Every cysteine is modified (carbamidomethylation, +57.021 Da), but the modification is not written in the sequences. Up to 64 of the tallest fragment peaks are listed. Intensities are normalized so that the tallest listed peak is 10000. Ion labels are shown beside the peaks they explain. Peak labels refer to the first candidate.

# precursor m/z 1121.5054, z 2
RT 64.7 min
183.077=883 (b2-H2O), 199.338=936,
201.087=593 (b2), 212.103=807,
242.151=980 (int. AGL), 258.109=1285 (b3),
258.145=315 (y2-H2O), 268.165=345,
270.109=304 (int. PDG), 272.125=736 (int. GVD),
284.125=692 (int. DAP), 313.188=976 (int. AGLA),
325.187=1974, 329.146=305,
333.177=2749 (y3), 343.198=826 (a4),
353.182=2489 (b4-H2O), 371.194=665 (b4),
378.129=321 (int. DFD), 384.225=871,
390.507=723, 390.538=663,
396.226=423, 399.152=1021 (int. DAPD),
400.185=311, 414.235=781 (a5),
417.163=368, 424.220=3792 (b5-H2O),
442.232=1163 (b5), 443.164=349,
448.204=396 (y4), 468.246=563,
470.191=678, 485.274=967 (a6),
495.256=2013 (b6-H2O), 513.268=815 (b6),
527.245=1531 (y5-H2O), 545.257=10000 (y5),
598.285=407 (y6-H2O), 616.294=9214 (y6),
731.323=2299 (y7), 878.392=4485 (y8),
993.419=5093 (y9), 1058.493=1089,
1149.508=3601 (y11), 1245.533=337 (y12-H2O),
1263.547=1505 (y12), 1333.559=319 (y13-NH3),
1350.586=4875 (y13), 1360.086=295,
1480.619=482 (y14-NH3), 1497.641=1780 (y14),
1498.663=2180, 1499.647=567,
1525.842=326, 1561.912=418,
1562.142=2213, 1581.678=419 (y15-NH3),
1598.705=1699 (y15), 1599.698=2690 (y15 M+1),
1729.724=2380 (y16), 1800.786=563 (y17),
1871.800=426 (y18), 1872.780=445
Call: EAGLAAMTFSNGVDFDAPDGEK
Confidence in the match: 0.99
Next best: none found
Mods: none; Elemental formula: C96H144N24O36S; Monoisotopic mass: 2240.9896 Da; Precursor mass error: +3.0 ppm; Share of listed intensity explained: 82%; Bonds covered: 17 of 21; Protein match: PTS fructose transporter subunit IIC (fruA, A0A0B7GV04); Neutral mass: 2240.996 Da; Stretches of unproven order: E1-A2, G12-V13, G20-K22

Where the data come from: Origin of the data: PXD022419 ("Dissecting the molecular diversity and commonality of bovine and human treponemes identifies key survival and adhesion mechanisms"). The sample: organism: Treponema phagedenis; material: cell pellet. The digest was prepared with trypsin. Instrument | Q Exactive.